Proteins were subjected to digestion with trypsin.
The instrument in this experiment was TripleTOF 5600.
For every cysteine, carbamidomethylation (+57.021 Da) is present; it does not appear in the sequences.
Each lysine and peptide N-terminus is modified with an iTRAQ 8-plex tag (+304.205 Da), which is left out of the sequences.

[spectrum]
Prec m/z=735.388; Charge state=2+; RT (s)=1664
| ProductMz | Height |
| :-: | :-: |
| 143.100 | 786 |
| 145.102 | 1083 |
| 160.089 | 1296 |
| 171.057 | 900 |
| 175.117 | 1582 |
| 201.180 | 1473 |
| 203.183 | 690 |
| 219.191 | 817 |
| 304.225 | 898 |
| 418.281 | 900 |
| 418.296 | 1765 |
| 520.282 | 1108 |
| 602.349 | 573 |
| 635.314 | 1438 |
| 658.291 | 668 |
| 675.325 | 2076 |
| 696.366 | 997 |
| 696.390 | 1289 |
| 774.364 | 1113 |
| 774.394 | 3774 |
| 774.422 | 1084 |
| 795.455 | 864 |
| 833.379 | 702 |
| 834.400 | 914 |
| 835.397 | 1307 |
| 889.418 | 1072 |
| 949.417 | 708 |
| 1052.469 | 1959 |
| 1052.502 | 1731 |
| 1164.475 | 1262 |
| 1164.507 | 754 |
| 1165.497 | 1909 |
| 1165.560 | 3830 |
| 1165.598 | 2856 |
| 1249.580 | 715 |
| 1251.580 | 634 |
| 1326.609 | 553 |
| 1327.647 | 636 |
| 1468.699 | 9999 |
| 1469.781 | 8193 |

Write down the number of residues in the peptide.
10 residues.

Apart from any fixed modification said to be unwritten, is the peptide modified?
No.

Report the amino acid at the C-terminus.
It is arginine (R).

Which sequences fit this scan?
1. LYDVPANSMR [99%]

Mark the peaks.
y1 at 175.12; b1 at 418.30; y6-NH3 at 658.29; y6 at 675.33; b3 at 696.39; y7 at 774.39; b4 at 795.46; y8 at 889.42; y9 at 1052.47

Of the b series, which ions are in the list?
b1, b3 and b4.

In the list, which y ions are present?
y1, y6, y7, y8 and y9.